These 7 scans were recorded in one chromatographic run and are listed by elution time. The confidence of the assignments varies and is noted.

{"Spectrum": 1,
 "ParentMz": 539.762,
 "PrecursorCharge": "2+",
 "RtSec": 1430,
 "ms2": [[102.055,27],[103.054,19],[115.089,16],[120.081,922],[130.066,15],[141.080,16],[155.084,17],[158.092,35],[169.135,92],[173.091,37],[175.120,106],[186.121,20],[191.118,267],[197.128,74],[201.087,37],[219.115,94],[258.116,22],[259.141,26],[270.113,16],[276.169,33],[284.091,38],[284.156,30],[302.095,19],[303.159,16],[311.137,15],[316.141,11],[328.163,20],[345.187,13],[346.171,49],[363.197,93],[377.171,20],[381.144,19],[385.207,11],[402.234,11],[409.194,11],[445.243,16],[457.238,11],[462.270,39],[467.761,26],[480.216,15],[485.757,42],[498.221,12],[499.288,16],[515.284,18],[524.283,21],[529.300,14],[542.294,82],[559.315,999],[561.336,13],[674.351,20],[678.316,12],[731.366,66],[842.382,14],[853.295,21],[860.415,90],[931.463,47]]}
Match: FAEGDPVSTR, probability 99%
Modifications: none
Bonds covered: 9 of 9
Protein match: Diaminopimelate decarboxylase (lysA, P09890)
Ion assignments:
  102.055 immonium E
  120.081 immonium F
  158.092 y(1)-NH3
  169.135 PV-CO internal
  175.120 y(1)
  191.118 a(2)
  197.128 PV internal
  201.087 AE internal
  219.115 b(2)
  259.141 y(2)-NH3
  276.169 y(2)
  345.187 y(3)-H2O
  346.171 y(3)-NH3
  363.197 y(3)
  385.207 PVST internal
  445.243 y(4)-NH3
  462.270 y(4)
  542.294 y(5)-NH3
  559.315 y(5)
  674.351 y(6)
  731.366 y(7)
  860.415 y(8)
  931.463 y(9)

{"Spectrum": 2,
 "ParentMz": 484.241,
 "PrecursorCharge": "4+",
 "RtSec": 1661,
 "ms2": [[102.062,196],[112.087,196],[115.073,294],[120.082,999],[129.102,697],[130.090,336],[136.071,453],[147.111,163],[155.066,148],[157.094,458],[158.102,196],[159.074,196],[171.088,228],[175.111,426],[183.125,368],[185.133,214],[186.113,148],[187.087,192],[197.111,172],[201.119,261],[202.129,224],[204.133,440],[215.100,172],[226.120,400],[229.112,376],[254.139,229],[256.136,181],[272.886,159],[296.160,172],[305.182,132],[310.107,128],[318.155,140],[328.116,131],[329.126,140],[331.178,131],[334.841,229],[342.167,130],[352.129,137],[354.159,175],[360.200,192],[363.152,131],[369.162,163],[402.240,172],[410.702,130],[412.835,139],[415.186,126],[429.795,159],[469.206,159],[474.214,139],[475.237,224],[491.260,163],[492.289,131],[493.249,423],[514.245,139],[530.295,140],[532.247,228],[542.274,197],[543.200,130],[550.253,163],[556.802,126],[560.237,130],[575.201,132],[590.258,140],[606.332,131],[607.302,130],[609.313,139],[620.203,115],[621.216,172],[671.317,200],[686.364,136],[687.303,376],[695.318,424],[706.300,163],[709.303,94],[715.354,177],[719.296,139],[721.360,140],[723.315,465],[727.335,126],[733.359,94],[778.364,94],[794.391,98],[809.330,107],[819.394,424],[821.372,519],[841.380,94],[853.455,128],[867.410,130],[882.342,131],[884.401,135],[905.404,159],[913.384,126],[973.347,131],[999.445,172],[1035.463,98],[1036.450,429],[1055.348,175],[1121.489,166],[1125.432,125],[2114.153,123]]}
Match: NSRDSYVLVGRPDDNAR, probability 90%
Modifications: none
Bonds covered: 7 of 16
Protein match: 3-oxoacyl-(Acyl-carrier-protein) synthase (Cgl2495, Q8NMS0)
Ion assignments:
  112.087 immonium R-NH3
  229.112 y(4)-H2O^2
  360.200 y(3)
  532.247 a(5)
  556.802 y(10)^2
  560.237 b(5)
  590.258 y(5)
  606.332 y(11)^2
  607.302 y(16)^3
  687.303 y(6)
  695.318 a(6)
  721.360 b(13)-H2O^2
  723.315 b(6)

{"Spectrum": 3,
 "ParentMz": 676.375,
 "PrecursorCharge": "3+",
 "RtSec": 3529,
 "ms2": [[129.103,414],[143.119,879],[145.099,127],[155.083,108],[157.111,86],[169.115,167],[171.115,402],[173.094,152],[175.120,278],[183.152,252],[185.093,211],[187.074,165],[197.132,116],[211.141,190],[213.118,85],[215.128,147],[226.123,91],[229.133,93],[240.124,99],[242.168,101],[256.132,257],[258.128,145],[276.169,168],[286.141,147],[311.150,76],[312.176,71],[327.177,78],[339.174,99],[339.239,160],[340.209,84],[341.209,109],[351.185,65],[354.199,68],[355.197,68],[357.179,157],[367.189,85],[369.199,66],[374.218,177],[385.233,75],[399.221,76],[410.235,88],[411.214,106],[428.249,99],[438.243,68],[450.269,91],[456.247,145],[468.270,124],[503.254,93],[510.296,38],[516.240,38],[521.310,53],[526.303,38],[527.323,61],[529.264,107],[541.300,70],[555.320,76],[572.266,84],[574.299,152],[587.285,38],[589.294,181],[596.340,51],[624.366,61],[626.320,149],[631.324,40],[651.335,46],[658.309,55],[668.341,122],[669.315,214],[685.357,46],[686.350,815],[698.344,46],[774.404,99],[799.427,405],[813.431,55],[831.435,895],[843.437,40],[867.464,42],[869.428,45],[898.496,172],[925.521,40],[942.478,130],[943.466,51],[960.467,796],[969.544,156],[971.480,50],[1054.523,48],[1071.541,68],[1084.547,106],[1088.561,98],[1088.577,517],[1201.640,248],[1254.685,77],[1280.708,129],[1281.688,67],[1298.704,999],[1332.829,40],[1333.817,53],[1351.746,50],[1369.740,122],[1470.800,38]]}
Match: GILTTATAPLKEGVTAEQAR, probability 99%
Modifications: none
Bonds covered: 13 of 19
Protein match: N-acetyl-gamma-glutamyl-phosphate reductase (argC, Q59279)
Ion assignments:
  143.119 a(2)
  145.099 TA-CO internal
  155.083 TA-H2O internal
  171.115 b(2)
  173.094 TA internal
  175.120 y(1)
  187.074 EG internal
  229.133 y(2)-NH3
  286.141 EGV internal
  339.239 PLK internal
  374.218 y(3)
  428.249 LKEG internal
  503.254 y(4)
  574.299 y(5)
  658.309 y(6)-NH3
  774.404 y(7)
  813.431 y(8)-H2O
  831.435 y(8)
  942.478 y(9)-H2O
  943.466 y(9)-NH3
  960.467 y(9)
  1071.541 y(10)-NH3
  1088.577 y(10)
  1201.640 y(11)
  1280.708 y(12)-H2O
  1281.688 y(12)-NH3
  1298.704 y(12)
  1351.746 y(13)-H2O
  1369.740 y(13)
  1470.800 y(14)

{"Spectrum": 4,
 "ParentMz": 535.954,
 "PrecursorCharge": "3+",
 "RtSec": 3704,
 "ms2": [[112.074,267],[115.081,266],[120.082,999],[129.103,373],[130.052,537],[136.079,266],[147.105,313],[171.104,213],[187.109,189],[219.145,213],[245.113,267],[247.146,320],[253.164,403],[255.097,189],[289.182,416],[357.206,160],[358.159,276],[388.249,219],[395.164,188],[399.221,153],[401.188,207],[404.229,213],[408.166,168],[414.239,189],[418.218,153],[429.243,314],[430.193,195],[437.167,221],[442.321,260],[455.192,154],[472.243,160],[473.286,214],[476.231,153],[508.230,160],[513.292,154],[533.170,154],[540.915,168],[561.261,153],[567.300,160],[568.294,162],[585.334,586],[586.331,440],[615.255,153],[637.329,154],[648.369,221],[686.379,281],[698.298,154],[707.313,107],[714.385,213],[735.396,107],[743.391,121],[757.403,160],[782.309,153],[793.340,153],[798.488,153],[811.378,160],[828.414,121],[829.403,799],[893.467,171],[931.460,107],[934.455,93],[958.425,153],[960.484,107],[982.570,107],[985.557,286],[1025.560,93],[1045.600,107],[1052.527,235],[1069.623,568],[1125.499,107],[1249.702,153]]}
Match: LRSLDEDELFVAAK, probability 90%
Modifications: none
Bonds covered: 5 of 13
Protein match: Pyridoxal 5'-phosphate synthase subunit PdxS (pdxS, P82134)
Ion assignments:
  120.082 immonium F
  129.103 y(1)-H2O
  253.164 b(2)-NH3
  289.182 y(3)
  358.159 LDE internal
  388.249 y(4)
  585.334 b(5)
  686.379 a(6)
  714.385 b(6)
  829.403 b(7)

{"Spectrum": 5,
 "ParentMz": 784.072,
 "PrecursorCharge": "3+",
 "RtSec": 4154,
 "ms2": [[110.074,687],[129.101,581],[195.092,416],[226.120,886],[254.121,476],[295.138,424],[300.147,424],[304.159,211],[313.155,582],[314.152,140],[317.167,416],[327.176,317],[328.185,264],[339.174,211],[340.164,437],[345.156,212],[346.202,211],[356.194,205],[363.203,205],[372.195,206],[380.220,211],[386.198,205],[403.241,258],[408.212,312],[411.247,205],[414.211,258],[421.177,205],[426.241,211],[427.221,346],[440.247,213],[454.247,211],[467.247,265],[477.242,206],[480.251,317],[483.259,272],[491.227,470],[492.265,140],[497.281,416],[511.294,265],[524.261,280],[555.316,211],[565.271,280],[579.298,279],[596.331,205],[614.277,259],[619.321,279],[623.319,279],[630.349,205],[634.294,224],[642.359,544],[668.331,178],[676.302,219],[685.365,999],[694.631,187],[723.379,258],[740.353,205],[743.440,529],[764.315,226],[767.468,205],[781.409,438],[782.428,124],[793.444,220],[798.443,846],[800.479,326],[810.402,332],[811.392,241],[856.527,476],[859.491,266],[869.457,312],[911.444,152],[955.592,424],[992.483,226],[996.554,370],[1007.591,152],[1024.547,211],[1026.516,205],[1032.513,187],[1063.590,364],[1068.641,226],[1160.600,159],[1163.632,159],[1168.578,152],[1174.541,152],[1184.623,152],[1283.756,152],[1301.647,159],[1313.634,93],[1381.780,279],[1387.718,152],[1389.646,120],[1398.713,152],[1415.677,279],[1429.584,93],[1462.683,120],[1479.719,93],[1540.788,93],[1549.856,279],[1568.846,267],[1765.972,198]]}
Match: QRPELWTLYNGGHLPGENIR, probability 90%
Modifications: none
Bonds covered: 5 of 19
Protein match: Sulfate adenylyltransferase subunit 2 (Cgl2815, Q8NLX1)
Ion assignments:
  110.074 immonium H
  304.159 b(5)-NH3^2
  668.331 y(6)-NH3
  685.365 y(6)
  781.409 y(7)-NH3
  798.443 y(7)
  996.554 a(8)
  1024.547 b(8)
  1032.513 y(10)-NH3
  1301.647 b(10)
  1540.788 y(14)

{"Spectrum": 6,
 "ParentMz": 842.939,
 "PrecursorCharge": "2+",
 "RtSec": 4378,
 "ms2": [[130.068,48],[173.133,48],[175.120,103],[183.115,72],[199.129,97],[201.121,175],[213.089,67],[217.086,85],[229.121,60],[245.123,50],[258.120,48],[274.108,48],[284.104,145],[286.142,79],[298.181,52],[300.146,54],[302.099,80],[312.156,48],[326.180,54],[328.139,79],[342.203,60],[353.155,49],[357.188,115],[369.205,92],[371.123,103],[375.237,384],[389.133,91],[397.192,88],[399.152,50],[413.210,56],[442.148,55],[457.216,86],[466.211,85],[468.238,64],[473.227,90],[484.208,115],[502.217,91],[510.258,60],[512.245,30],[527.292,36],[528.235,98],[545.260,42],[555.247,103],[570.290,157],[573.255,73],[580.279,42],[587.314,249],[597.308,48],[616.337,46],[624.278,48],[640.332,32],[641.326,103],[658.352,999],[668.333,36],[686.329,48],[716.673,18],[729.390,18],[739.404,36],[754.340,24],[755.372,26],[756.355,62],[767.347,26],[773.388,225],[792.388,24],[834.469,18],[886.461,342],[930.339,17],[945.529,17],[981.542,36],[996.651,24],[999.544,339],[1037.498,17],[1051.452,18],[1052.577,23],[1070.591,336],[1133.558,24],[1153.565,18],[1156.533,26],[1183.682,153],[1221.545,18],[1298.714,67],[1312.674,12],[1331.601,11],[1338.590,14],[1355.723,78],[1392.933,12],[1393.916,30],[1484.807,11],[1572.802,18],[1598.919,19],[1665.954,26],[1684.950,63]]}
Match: LSEGDLAIIDAPDLSR, probability 99%
Modifications: none
Bonds covered: 12 of 15
Protein match: SteA-like C-terminal domain-containing protein (Cgl1415, Q8NQL9)
Ion assignments:
  175.120 y(1)
  183.115 b(2)-H2O
  201.121 b(2)
  213.089 PD internal
  229.121 DL internal
  245.123 y(2)-NH3
  286.142 GDL internal
  302.099 EGD internal
  312.156 b(3)-H2O
  342.203 IID internal
  375.237 y(3)
  389.133 SEGD internal
  399.152 DAPD internal
  473.227 y(4)-NH3
  484.208 b(5)-H2O
  502.217 b(5)
  527.292 y(10)-NH3^2
  570.290 y(5)-NH3
  587.314 y(5)
  640.332 y(6)-H2O
  641.326 y(6)-NH3
  658.352 y(6)
  668.333 b(7)-H2O
  686.329 b(7)
  755.372 y(7)-H2O
  756.355 y(7)-NH3
  773.388 y(7)
  886.461 y(8)
  981.542 y(9)-H2O
  999.544 y(9)
  1052.577 y(10)-H2O
  1070.591 y(10)
  1183.682 y(11)
  1298.714 y(12)
  1355.723 y(13)

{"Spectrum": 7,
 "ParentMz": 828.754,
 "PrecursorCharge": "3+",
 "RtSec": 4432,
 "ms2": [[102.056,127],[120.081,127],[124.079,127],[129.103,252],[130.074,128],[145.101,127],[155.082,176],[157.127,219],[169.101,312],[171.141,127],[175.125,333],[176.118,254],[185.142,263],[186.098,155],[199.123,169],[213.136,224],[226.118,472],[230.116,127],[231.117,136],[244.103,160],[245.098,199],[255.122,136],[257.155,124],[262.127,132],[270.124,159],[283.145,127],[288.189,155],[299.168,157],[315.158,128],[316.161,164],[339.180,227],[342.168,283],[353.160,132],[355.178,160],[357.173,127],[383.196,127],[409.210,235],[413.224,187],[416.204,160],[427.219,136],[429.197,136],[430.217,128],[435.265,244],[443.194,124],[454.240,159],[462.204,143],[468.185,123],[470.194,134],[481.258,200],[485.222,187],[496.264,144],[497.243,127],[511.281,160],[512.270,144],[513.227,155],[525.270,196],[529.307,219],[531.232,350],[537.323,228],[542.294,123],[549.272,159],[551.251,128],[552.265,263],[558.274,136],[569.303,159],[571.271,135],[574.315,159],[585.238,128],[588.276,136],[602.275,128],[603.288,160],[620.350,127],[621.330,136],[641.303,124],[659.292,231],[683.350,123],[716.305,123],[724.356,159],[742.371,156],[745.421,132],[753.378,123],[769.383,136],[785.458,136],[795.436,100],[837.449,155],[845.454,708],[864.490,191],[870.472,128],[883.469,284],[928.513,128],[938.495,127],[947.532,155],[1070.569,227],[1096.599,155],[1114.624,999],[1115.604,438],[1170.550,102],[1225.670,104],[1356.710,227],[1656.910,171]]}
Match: TTPGNFDAPQVEIPATPQGQFIR, probability 60%
Ion assignments:
  120.081 immonium F
  357.173 b(4)
  435.265 y(3)
  620.350 y(5)
  845.454 y(7)
  1356.710 y(12)

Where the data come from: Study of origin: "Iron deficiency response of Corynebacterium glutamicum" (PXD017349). Source species: Corynebacterium glutamicum ATCC 13032. Sample conditions: strain: ATCC 13032; genotype: wild type; material: cells; medium: glucose minimal medium; time: late exponential phase; treatment: regular iron; dose: 36 µM iron. Protein cleavage by trypsin. The instrument was TripleTOF 6600.